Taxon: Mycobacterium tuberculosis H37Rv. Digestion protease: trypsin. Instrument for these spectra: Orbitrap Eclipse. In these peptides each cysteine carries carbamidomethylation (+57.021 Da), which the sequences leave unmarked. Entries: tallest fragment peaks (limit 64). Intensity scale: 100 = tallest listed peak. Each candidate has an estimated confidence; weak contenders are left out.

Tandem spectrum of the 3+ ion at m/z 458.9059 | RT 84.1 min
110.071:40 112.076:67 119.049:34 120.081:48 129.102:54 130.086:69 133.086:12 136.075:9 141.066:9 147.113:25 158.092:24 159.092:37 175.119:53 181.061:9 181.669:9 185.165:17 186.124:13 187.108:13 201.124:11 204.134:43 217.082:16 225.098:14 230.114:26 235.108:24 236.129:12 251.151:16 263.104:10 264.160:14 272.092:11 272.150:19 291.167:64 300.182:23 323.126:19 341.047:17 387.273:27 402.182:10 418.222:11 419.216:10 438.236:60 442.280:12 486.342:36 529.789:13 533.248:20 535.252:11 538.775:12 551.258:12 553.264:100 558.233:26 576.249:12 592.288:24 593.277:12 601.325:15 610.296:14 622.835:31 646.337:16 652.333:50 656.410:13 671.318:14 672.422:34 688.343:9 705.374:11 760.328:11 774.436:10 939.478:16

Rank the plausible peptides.
#1 NAIHSSIVDFSGK (confidence 99%)

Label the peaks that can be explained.
553.264: y5 | 130.086: y1-NH3 | 291.167: y3 | 438.236: y4 | 129.102: y1-H2O | 652.333: y6 | 120.081: imm F | 204.134: y2 | 110.071: imm H | 147.113: y1 | 235.108: internal FS | 158.092: a2 | 592.288: b6-H2O | 251.151: internal IH | 939.478: y9 | 610.296: b6 | 225.098: internal HS | 186.124: y2-H2O | 187.108: y2-NH3 | 538.775: y10(2+) | 201.124: internal SI | 705.374: b7-H2O | 418.222: b4-H2O | 535.252: y5-H2O | 263.104: internal DF

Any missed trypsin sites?
None were missed.

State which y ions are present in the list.
y1, y2, y3, y4, y5, y6, y9 and y10.